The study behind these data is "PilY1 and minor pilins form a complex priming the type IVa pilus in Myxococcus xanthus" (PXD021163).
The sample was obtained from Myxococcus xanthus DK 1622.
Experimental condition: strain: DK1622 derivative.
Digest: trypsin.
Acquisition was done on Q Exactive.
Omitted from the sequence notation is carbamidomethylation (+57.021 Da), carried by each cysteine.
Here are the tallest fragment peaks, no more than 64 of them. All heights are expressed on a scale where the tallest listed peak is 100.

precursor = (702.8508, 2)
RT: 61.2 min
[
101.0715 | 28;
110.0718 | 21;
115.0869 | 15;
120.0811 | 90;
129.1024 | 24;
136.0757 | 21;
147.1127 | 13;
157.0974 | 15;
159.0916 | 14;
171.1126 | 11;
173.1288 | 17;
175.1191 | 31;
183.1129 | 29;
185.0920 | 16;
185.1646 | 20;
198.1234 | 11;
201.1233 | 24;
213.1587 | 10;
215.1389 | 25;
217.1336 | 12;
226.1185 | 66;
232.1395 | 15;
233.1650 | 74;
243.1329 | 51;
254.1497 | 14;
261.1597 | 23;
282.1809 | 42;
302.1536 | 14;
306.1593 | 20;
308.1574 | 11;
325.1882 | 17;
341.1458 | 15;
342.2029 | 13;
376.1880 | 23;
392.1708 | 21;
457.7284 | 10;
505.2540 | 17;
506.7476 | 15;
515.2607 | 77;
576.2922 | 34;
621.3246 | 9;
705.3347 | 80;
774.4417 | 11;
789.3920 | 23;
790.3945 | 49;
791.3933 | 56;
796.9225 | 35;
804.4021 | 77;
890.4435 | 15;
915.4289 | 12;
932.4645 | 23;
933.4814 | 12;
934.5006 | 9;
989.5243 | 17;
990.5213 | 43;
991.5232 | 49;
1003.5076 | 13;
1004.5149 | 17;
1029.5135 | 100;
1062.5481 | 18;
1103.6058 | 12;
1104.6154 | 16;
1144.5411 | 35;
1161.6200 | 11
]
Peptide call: LFDPQVEALCGR - firm, 99%
Mods: only the fixed ones
Chemical formula: C61H97N17O19S
Precursor mass error: +0.2 ppm
Share of listed intensity explained: 51%
Bonds covered: 10 of 11
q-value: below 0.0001
Neutral mass: 1403.687 Da
Residues the ladder does not order: L1-F2
What each peak is:
[
101.0715 | 28 imm. Q;
110.0718 | 21 none;
115.0869 | 15 none;
120.0811 | 90 imm. F;
129.1024 | 24 none;
136.0757 | 21 none;
147.1127 | 13 none;
157.0974 | 15 none;
159.0916 | 14 none;
171.1126 | 11 none;
173.1288 | 17 none;
175.1191 | 31 y1+;
183.1129 | 29 none;
185.0920 | 16 none;
185.1646 | 20 none;
198.1234 | 11 PQ-CO internal;
201.1233 | 24 none;
213.1587 | 10 none;
215.1389 | 25 none;
217.1336 | 12 none;
226.1185 | 66 PQ internal;
232.1395 | 15 y2+;
233.1650 | 74 a2+;
243.1329 | 51 none;
254.1497 | 14 none;
261.1597 | 23 b2+;
282.1809 | 42 none;
302.1536 | 14 none;
306.1593 | 20 none;
308.1574 | 11 none;
325.1882 | 17 PQV internal;
341.1458 | 15 DPQ internal;
342.2029 | 13 none;
376.1880 | 23 b3+;
392.1708 | 21 y3+;
457.7284 | 10 y8-H2O++;
505.2540 | 17 y4+;
506.7476 | 15 y9-NH3++;
515.2607 | 77 y9++;
576.2922 | 34 y5+;
621.3246 | 9 none;
705.3347 | 80 y6+;
774.4417 | 11 none;
789.3920 | 23 none;
790.3945 | 49 none;
791.3933 | 56 none;
796.9225 | 35 none;
804.4021 | 77 y7+;
890.4435 | 15 none;
915.4289 | 12 y8-NH3+;
932.4645 | 23 y8+;
933.4814 | 12 none;
934.5006 | 9 none;
989.5243 | 17 none;
990.5213 | 43 none;
991.5232 | 49 none;
1003.5076 | 13 none;
1004.5149 | 17 none;
1029.5135 | 100 y9+;
1062.5481 | 18 none;
1103.6058 | 12 none;
1104.6154 | 16 none;
1144.5411 | 35 y10+;
1161.6200 | 11 none
]